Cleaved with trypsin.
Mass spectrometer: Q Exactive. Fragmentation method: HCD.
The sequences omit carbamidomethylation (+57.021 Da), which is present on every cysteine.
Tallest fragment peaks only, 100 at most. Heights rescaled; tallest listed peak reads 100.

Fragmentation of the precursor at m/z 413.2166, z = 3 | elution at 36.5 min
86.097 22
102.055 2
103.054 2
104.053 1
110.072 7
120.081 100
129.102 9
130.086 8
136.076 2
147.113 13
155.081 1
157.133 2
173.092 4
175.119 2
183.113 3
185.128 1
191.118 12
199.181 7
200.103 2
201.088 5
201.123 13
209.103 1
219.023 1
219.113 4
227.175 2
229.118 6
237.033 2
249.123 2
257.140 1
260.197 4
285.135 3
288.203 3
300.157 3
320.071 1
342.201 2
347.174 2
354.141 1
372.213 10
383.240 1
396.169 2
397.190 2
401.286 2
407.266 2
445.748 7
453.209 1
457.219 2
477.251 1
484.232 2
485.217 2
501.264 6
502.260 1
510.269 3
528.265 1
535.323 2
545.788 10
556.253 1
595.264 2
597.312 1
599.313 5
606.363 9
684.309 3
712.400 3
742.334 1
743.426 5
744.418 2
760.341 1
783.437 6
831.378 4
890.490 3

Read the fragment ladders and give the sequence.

The precursor ion at m/z 413.2166 carries charge 3+, so its neutral mass is 1236.628 Da.

y ions in order from the C-terminus, measured from water plus a proton (19.018):
y1 147.113: +128.095 = K
y2 260.197: +113.084 = L/I
y3 407.266: +147.069 = F
y4 535.323: +128.057 = Q
y5 606.363: +71.040 = A
y6 743.426: +137.063 = H
y7 890.490: +147.064 = F
From the last y ion to the intact peptide (MH+): 347.15 = residues left unassigned

The b series is read from the N-terminus and starts from a proton (1.007):
b2 219.113: +218.106 = perhaps A + F (order unknown)
b(n) 831.378: +612.265 = residues left unassigned
Delta mass, final b ion to full peptide (MH+ minus water): 388.25 = residues left unassigned

Between the cleavages of b 219.113 and y 890.490, by the precursor mass: 129.04 = E

That gives [gap 218.106]EFHAQFLK; these steps do not settle the rest. L is written for L/I.

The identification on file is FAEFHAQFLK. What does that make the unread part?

218.106 Da is FA, whose residues add up to 218.106.
Peptide mass: 1236.629 Da (calculated).

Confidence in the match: near certain
Assigned peaks:
y1 147.11
y2 260.20
y3 407.27
y4 535.32
y5 606.36
y6 743.43
y6(2+) 372.21
y7 890.49
y7(2+) 445.75
y8(2+) 510.27
y9(2+) 545.79
b2 219.11
b7 831.38
y1-H2O 129.10
y1-NH3 130.09
y8-H2O(2+) 501.26
a2 191.12
internal AE-CO 173.09
internal AQ 200.10
internal AE 201.09
internal HA 209.10
internal FH-CO 257.14
internal FH 285.14
internal AQF 347.17
internal FHAQ 484.23
internal AEFH 485.22
imm(L/I) 86.10
imm(E) 102.06
imm(H) 110.07
imm(F) 120.08